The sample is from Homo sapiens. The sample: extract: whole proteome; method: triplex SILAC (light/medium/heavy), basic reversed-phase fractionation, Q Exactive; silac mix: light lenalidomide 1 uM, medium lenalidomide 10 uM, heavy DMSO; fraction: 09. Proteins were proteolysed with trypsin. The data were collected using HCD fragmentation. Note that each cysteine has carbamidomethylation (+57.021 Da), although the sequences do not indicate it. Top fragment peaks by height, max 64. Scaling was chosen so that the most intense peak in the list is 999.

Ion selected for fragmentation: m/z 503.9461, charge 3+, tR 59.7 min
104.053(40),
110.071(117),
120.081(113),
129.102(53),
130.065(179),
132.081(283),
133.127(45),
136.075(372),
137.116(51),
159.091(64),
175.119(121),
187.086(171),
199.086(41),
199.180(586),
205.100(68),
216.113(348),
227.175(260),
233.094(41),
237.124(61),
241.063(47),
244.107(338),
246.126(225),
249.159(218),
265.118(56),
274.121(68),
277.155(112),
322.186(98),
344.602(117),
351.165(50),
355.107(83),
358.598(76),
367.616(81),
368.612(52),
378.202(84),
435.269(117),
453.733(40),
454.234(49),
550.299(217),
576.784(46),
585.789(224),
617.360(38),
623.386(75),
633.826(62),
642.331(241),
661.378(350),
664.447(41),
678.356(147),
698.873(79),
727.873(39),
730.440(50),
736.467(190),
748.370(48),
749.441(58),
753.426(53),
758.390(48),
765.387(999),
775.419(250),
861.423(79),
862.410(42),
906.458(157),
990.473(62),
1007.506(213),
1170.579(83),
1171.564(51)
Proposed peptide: ILLYTMNPNKFR
Estimated probability: 0.99
Modified residues: none | Cleavages seen: 9 of 11 | Precursor neutral mass: 1508.816 Da | Order taken from the database: P8-K10
Fragment matches:
104.053(40) "imm(M)",
110.071(117) "?",
120.081(113) "imm(F)",
129.102(53) "?",
130.065(179) "?",
132.081(283) "?",
133.127(45) "?",
136.075(372) "imm(Y)",
137.116(51) "?",
159.091(64) "?",
175.119(121) "y1",
187.086(171) "?",
199.086(41) "?",
199.180(586) "a2",
205.100(68) "?",
216.113(348) "?",
227.175(260) "b2",
233.094(41) "?",
237.124(61) "?",
241.063(47) "?",
244.107(338) "?",
246.126(225) "?",
249.159(218) "?",
265.118(56) "?",
274.121(68) "?",
277.155(112) "?",
322.186(98) "y2",
344.602(117) "?",
351.165(50) "?",
355.107(83) "?",
358.598(76) "?",
367.616(81) "?",
368.612(52) "?",
378.202(84) "LYT internal",
435.269(117) "?",
453.733(40) "y7²⁺",
454.234(49) "?",
550.299(217) "?",
576.784(46) "y9-H2O²⁺",
585.789(224) "y9²⁺",
617.360(38) "?",
623.386(75) "?",
633.826(62) "?",
642.331(241) "y10²⁺",
661.378(350) "y5",
664.447(41) "?",
678.356(147) "?",
698.873(79) "y11²⁺",
727.873(39) "?",
730.440(50) "?",
736.467(190) "?",
748.370(48) "?",
749.441(58) "?",
753.426(53) "?",
758.390(48) "y6-NH3",
765.387(999) "?",
775.419(250) "y6",
861.423(79) "?",
862.410(42) "?",
906.458(157) "y7",
990.473(62) "y8-NH3",
1007.506(213) "y8",
1170.579(83) "y9",
1171.564(51) "?"